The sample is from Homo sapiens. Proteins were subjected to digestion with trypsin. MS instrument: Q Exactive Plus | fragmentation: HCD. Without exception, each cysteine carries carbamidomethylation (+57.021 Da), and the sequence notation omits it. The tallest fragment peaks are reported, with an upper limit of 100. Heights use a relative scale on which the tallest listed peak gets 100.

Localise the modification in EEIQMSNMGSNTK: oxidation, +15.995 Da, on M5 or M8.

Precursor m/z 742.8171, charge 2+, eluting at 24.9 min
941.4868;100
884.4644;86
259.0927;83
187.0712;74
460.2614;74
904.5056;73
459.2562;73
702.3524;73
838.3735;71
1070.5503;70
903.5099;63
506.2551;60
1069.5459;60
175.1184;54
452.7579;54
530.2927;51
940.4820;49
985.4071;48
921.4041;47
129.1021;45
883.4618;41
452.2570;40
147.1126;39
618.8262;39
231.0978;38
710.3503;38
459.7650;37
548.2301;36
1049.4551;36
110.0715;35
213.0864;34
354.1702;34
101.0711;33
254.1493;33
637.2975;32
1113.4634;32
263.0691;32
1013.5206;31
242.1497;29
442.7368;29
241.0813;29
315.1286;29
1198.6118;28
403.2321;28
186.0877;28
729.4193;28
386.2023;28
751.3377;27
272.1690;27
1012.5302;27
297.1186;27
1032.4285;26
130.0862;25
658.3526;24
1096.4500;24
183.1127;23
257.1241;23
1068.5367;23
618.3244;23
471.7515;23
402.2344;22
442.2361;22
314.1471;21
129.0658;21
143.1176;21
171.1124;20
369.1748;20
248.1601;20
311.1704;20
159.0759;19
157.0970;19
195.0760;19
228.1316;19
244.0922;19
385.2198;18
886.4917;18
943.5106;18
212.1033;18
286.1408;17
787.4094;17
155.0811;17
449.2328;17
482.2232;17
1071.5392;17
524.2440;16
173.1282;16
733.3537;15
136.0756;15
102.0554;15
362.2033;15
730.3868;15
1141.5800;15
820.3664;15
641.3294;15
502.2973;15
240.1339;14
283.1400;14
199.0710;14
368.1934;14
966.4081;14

Supporting ion data: y6 at 637.2975, y7 at 751.3377 and y8 at 838.3735. Fit: M5, not M8. M5 bears the modification, and the peptide is EEIQM(ox)SNMGSNTK.

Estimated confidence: 0.90
Identified fragments: immonium Q 101.0711; a1 102.0554; y1-H2O 129.1021; y1-NH3 130.0862; y1 147.1126; a2 231.0978; b2-H2O 241.0813; y2 248.1601; b2 259.0927; b3-H2O 354.1702; y3 362.2033; y4 449.2328; b4-H2O 482.2232; y5 506.2551; y10-H2O++ 548.2301; y6 637.2975; y7 751.3377; y8-H2O 820.3664; y8 838.3735; y9-CH4SO 921.4041; y9 985.4071; y10-NH3 1096.4500; y10 1113.4634
Likely also present: GEVGAGAGPGAQAGPSAK, charge 2, m/z 741.37; its peaks: b2 187.0712; b3 286.1408; y4 402.2344; y5 459.2562; y6 530.2927; y7 658.3526; y10 883.4618; y11 940.4820; y13 1068.5367